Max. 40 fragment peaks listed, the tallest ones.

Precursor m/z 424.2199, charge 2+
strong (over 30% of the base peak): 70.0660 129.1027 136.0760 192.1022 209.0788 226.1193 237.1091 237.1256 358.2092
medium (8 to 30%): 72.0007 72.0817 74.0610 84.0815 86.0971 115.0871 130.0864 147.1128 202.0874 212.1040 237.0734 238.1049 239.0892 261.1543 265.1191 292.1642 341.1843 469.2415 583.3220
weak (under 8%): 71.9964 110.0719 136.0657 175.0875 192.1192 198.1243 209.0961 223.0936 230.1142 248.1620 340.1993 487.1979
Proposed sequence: YTPQPNK [0.95]
PTMs: none
Elemental formula: C38H58N10O12
Precursor mass error: +2.0 ppm
Share of listed intensity explained: 57%
Backbone bonds with an ion: 4 of 6
Source protein: Peroxiredoxin (bcp3, A0A0K2GCR5)
Protein positions: 205-211
Taxon: Nitrospira moscoviensis
Order not fixed by the main ion series: Y1-T2, P3-Q4
Peak annotations: imm(P) 70.0660 | imm(T) 74.0610 | imm(K-17) 84.0815 | y1-18 129.1027 | y1-17 130.0864 | imm(Y) 136.0760 | y1 147.1128 | int. PQ-28 198.1243 | int. PN 212.1040 | int. PQ 226.1193 | a2 237.1256 | y2 261.1543 | b2 265.1191 | y5^2 292.1642 | y3-18 340.1993 | y3-17 341.1843 | y3 358.2092 | y4-17 469.2415 | y5 583.3220

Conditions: Species sampled: Nitrospira moscoviensis. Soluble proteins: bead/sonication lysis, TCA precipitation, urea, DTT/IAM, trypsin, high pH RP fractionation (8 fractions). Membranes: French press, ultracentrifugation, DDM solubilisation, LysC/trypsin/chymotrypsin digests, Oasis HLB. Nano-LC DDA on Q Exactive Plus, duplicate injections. The digestion used trypsin.